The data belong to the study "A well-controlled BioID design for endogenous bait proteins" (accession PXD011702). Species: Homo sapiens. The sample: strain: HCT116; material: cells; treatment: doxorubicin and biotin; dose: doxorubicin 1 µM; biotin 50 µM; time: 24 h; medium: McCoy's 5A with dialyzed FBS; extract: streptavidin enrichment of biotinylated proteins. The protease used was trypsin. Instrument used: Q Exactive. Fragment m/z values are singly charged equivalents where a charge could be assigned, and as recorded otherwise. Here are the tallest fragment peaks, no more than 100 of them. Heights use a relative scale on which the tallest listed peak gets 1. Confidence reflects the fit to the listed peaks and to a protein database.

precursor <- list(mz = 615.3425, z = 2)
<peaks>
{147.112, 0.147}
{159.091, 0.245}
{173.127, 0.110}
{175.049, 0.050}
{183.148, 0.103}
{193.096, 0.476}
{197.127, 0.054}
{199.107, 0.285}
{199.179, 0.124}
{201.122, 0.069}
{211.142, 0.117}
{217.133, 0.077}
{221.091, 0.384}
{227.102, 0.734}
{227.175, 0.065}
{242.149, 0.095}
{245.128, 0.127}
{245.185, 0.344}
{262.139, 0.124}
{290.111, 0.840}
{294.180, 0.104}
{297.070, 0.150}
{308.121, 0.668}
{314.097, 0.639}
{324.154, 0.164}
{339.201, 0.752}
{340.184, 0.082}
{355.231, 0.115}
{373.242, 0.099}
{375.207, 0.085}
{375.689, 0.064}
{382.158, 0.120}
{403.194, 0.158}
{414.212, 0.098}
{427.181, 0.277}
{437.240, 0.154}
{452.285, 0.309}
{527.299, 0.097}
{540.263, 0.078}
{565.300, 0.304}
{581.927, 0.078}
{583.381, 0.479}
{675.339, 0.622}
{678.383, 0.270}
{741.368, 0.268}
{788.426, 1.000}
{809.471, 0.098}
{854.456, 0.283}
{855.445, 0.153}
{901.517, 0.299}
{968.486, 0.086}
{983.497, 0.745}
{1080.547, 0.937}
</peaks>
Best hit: GYSLPEPIQLL, 99%
Modified residues: none
Elemental formula: C58H92N12O17
Bond coverage: 6 of 10
Taxon: Escherichia coli
Precursor neutral mass: 1228.670 Da
Residues the ladder does not order: G1-Y2, P5-E6, P7-I8
Peak annotations: 193.096 [a2] | 221.091 [b2] | 227.175 [y2-H2O] | 245.185 [y2] | 290.111 [b3-H2O] | 308.121 [b3] | 324.154 [internal PEP] | 339.201 [internal PIQ] | 340.184 [internal LPE] | 355.231 [y3-H2O] | 373.242 [y3] | 403.194 [b4-H2O] | 452.285 [internal PIQL] | 583.381 [y5] | 809.471 [y7]